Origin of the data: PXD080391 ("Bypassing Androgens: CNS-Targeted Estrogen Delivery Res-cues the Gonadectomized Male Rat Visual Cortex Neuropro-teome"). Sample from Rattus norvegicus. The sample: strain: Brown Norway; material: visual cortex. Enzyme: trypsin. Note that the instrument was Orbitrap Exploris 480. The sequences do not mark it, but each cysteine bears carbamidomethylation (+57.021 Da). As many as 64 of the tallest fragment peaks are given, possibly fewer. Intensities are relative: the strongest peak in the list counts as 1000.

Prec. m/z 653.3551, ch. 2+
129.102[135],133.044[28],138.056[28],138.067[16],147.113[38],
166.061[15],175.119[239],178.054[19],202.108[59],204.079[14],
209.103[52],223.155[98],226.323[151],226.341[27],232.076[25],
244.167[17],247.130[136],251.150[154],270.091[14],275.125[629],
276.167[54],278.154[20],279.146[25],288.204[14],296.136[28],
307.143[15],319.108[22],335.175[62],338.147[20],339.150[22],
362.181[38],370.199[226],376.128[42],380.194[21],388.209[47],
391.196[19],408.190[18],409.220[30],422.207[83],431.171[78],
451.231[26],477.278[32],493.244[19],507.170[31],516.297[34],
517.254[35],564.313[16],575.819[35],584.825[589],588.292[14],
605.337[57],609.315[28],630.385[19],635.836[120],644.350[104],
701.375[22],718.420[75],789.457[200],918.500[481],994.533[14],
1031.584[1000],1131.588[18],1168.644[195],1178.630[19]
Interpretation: HHLEALQSSKR (confident, 99%)
Mods: none; Chemical formula: C55H92N20O17; Matched intensity: 76%; Bond coverage: 8 of 10; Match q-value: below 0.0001; Protein: Amphiphysin (Amph, O08838); Protein positions: 150-160; Organism: Rattus norvegicus; Neutral mass: 1304.696 Da
Fragment annotation:
175.119,y1 +R
477.278,y4 +SSK
605.337,y5 +Q
718.420,y6 +L
789.457,y7 +A
918.500,y8 +E
1031.584,y9 +L
516.297,y9(2+)
1168.644,y10 +H
584.825,y10(2+)
275.125,b2 +HH
388.209,b3 +L
517.254,b4 +E
588.292,b5 +A
701.375,b6 +L
1131.588,b10
575.819,y10-H2O(2+)
370.199,b3-H2O
493.244,b9-H2O(2+)
247.130,a2
644.350,precursor-H2O(2+)
223.155,internal-HL-CO
251.150,internal-HL
362.181,internal-HLE-H2O
380.194,internal-HLE
451.231,internal-HLEA